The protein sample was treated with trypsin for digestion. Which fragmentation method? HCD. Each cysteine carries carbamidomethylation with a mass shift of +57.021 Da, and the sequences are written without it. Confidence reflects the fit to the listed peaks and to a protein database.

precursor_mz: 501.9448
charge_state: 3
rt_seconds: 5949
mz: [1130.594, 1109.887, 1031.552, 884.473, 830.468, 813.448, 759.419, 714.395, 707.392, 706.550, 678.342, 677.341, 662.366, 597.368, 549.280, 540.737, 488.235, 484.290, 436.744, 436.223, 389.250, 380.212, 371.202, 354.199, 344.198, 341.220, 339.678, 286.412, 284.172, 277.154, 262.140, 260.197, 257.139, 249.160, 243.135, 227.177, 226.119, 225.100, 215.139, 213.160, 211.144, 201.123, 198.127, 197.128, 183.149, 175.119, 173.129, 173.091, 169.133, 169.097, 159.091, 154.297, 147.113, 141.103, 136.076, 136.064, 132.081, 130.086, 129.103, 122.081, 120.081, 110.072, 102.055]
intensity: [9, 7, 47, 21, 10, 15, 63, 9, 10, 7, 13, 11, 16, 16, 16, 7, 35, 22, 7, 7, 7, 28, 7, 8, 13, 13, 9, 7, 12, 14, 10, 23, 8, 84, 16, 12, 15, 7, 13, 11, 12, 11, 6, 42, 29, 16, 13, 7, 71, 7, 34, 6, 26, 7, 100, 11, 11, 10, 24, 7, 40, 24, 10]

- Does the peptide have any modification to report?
  No, there is none to report.

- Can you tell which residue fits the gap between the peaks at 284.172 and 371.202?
  The gap equals 87.030 and corresponds to serine (S), which has a residue mass of 87.032.

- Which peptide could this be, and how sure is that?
  * YIPVFASEILSHK | 0.99

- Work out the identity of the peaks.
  {"imm(E)": 102.055, "imm(H)": 110.072, "imm(F)": 120.081, "y1-H2O": 129.103, "y1-NH3": 130.086, "imm(Y)": 136.076, "y1": 147.113, "a2": 249.160, "b2": 277.154, "y2": 284.172, "internal PVF": 344.198, "y3": 371.202, "y4": 484.290, "y5": 597.368, "y12-NH3²⁺": 662.366, "y7": 813.448, "y8": 884.473, "y9": 1031.552}

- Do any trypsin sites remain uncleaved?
  No.

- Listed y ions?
  y1, y2, y3, y4, y5, y7, y8 and y9.

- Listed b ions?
  b2.